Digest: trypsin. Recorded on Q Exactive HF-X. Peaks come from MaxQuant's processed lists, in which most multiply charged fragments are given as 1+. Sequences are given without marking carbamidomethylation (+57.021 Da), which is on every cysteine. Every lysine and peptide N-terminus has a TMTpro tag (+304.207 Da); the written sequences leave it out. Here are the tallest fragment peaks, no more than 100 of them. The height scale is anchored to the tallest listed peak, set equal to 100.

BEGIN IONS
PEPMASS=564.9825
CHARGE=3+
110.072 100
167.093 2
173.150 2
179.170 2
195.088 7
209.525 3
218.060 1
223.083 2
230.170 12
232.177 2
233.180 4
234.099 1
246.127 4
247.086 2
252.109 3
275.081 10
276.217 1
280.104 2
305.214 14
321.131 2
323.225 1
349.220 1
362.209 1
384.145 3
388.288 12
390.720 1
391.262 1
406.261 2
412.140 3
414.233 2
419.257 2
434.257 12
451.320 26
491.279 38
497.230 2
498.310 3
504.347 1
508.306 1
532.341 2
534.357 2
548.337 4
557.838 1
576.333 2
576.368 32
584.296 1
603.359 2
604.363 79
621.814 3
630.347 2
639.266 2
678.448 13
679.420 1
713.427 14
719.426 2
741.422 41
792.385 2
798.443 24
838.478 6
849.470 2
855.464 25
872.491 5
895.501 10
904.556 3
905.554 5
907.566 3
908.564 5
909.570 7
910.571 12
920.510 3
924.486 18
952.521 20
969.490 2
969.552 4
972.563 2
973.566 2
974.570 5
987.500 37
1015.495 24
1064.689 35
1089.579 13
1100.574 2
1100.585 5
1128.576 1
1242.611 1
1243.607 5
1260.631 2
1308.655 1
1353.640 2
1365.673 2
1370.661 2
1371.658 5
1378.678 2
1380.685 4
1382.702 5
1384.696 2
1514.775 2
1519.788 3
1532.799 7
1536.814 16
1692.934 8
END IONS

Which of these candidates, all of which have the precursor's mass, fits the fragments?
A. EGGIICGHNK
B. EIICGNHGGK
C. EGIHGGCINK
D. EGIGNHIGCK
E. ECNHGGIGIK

The answer is EGIHGGCINK, option C.

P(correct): 99%
Peak assignments:
110.072,imm(H)
167.093,internal HG-CO
195.088,internal HG
218.060,internal GC
252.109,internal HGG
275.081,internal GGC
305.214,cleaved tag
362.209,b4-H2O^2
390.720,b5-H2O^2
406.261,a1
412.140,internal HGGC
434.257,b1
451.320,y1
491.279,b2
548.337,y2-NH3
576.368,a3
604.363,b3
621.814,b9^2
630.347,y9^2
678.448,y3
713.427,a4
741.422,b4
798.443,b5
838.478,y4
855.464,b6
895.501,y5
952.521,y6
987.500,a7
1015.495,b7
1089.579,y7
1100.585,a8
1128.576,b8
1692.934,prec